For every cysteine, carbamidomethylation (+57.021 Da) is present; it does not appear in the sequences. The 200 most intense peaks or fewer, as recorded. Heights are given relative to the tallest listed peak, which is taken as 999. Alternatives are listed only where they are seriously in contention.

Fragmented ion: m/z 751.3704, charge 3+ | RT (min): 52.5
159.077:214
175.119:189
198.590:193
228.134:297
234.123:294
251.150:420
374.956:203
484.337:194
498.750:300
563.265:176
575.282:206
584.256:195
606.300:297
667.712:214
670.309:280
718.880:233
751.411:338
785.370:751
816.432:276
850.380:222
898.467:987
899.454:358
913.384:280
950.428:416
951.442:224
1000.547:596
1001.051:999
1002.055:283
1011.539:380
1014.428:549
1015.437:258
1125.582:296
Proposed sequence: KGQNDLELINITNENAM(+15.99)YR (fairly high)
Mods: oxidation on M17
Molecular formula: C94H154N28O34S
Monoisotopic mass: 2251.0903 Da
Precursor mass error: -0.4 ppm
Share of listed intensity explained: 44%
Cleavages seen: 8 of 18
From protein: Clathrin heavy chain (ASPBRDRAFT_75887, A0A1L9UI58)
Location: 928-946
Protein's organism: Aspergillus brasiliensis
Neutral mass: 2251.089 Da
Annotated peaks:
| m/z | ion |
|---|---|
| 175.119 | y1+ |
| 670.309 | y5+ |
| 913.384 | y7+ |
| 1014.428 | y8+ |
| 785.370 | b7+ |
| 898.467 | b8+ |
| 1011.539 | b9+ |
| 1125.582 | b10+ |
| 606.300 | y5-CH4SO+ |
| 950.428 | y8-CH4SO+ |
| 718.880 | b13-NH3++ |
| 1015.437 | y8+ isotope |

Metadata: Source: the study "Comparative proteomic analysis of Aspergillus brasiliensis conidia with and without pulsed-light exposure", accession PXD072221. The sample comes from Aspergillus brasiliensis CBS 101740. Experimental condition: strain: CBS 101740; material: conidia; treatment: untreated control; dose: 0 J/cm2. Protease used: trypsin. Tandem mass spectra were obtained on Q Exactive HF.